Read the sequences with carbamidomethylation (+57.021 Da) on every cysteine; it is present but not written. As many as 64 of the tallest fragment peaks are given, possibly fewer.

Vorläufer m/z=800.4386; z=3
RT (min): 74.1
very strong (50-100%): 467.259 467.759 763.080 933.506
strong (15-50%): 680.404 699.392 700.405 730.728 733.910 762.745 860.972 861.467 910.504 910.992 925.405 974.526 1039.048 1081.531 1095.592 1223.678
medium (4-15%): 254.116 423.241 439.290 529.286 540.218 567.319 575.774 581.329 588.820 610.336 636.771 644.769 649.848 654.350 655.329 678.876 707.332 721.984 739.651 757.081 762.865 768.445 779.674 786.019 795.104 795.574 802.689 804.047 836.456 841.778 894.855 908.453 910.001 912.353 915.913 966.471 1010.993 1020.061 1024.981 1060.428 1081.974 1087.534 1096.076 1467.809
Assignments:
| m/z | ion |
|---|---|
| 699.392 | y5 |
| 836.456 | y6 +H |
| 933.506 | y7 +P |
| 467.259 | y7^2 |
| 588.820 | y9^2 +KD |
| 910.001 | y15^2 |
| 762.745 | y19^3 |
| 581.329 | b5 |
| 680.404 | b6 +V |
| 1223.678 | b11 |
| 733.910 | b13^2 +KD |
| 1020.061 | b18^2 |
| 567.319 | internal-PLEQV |
| 654.350 | internal-PLEQVS |
| 467.759 | y7^2 13C |
| 763.080 | y19^3 13C |
| 910.504 | y15^2 13C |
Peptide call: LPLEQVSSLIE(me)KDPHPQLWR
Confidence in the match: long shot, 30%
Competing matches: none of these (likely, 70%)

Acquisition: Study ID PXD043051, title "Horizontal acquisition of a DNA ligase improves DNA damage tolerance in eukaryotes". The specimen is from Adineta vaga. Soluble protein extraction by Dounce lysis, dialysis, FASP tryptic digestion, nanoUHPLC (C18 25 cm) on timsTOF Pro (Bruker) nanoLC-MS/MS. Conditions of this sample: material: whole animal soluble protein extract. enzyme=trypsin. Instrument = timsTOF Pro.